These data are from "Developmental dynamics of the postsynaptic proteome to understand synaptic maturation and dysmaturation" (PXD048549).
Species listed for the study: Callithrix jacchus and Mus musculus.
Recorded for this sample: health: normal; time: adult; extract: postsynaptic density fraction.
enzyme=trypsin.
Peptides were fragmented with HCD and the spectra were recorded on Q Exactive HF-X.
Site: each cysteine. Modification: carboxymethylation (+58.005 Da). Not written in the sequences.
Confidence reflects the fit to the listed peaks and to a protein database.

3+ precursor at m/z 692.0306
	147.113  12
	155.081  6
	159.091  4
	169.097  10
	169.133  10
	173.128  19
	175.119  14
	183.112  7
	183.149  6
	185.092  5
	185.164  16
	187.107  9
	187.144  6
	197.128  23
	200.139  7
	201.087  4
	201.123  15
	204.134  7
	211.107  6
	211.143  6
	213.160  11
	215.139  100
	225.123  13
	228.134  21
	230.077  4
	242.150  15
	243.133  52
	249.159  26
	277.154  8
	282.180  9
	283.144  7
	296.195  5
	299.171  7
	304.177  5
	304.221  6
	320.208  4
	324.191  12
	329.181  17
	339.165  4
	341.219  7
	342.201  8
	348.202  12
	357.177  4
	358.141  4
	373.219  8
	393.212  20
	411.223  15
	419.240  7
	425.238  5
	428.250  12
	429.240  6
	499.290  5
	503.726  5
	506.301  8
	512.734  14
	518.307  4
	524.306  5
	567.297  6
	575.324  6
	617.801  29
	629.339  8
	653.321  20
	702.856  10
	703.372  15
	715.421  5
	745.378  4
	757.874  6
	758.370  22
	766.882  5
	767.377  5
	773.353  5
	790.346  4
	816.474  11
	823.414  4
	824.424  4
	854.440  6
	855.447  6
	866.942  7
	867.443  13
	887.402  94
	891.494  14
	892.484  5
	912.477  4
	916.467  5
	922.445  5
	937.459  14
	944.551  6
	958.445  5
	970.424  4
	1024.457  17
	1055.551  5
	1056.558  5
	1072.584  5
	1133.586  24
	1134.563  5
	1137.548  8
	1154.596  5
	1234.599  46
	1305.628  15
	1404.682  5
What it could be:
  EIVSLQVAPLHPCQQPTR 99%
Mods: only the fixed ones
Chemical formula: C90H148N26O28S
Monoisotopic mass: 2073.0677 Da
Precursor error: +1.1 ppm
Bonds covered: 14 of 17
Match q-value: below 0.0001
Source protein: F-box only protein 41 (FBXO41, U3DV63)
Residues: 713-730
Neutral mass: 2073.070 Da
Peak labels: 215.14 -> a2; 887.40 -> y7; 243.13 -> b2; 1234.60 -> y10; 617.80 -> y10++; 758.37 -> y13-NH3++; 228.13 -> internal-QV; 653.32 -> y11++; 173.13 -> internal-SL-CO; 1024.46 -> y8; 329.18 -> internal-SLQ; 185.16 -> internal-IV-CO; 411.22 -> b4-H2O; 242.15 -> internal-LQ; 201.12 -> internal-SL; 1305.63 -> y11; 175.12 -> y1; 512.73 -> y8++; 867.44 -> y15++ iso1; 225.12 -> b2-H2O; 324.19 -> b3-H2O; 428.25 -> internal-VSLQ; 348.20 -> internal-PLH; 213.16 -> internal-IV; 702.86 -> y12++; 169.10 -> internal-AP; 282.18 -> internal-APL; 187.11 -> internal-VS; 629.34 -> y5; 1137.55 -> y9; 342.20 -> b3; 373.22 -> y3; 183.11 -> internal-SL-H2O; 419.24 -> internal-APLH; 341.22 -> internal-LQV; 866.94 -> y15++; 299.17 -> internal-QVA; 200.14 -> internal-QV-CO; 429.24 -> b4; 183.15 -> internal-PL-CO; 757.87 -> y13-H2O++; 211.14 -> internal-PL; 767.38 -> y13++ iso1; 766.88 -> y13++; 916.47 -> y16++; 503.73 -> y8-H2O++; 524.31 -> b5-H2O; 790.35 -> y6